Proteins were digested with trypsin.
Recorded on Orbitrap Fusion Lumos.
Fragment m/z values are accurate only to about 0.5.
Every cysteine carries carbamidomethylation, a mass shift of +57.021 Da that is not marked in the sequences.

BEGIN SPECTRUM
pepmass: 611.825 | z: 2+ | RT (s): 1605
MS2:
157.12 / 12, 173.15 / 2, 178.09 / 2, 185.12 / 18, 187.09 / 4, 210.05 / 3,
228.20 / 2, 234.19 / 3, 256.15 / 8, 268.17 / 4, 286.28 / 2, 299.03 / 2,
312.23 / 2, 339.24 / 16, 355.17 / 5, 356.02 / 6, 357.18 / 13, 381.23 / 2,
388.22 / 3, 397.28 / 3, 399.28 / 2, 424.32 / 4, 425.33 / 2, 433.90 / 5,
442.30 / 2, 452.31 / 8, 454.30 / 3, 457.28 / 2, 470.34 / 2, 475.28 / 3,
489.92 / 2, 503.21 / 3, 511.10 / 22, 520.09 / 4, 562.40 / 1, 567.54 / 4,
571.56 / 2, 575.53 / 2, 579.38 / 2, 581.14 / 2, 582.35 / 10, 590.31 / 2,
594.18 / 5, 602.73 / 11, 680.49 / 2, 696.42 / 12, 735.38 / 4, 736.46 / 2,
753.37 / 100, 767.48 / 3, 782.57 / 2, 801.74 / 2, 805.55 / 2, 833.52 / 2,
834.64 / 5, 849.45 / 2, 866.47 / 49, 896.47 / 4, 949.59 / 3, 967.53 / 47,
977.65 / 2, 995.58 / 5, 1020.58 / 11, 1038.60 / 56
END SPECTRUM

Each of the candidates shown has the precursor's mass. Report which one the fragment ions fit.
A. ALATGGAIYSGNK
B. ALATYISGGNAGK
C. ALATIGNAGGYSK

C, i.e. ALATIGNAGGYSK.

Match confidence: secure, 99%
Ion assignments: 753.37 -> y8; 1038.60 -> y11; 866.47 -> y9; 967.53 -> y10; 511.10 -> y5 or y11-H2O^2+; 185.12 -> b2; 339.24 -> b4-H2O; 357.18 -> b4; 696.42 -> y7; 157.12 -> a2; 602.73 -> p-H2O^2+; 1020.58 -> y11-H2O; 582.35 -> y6; 256.15 -> b3; 452.31 -> b5-H2O; 433.90 -> y9^2+; 735.38 -> y8-H2O; 234.19 -> y2; 454.30 -> y4; 397.28 -> y3; 949.59 -> y10-H2O; 442.30 -> a5; 470.34 -> b5; 736.46 -> y8-H2O iso1; 228.20 -> a3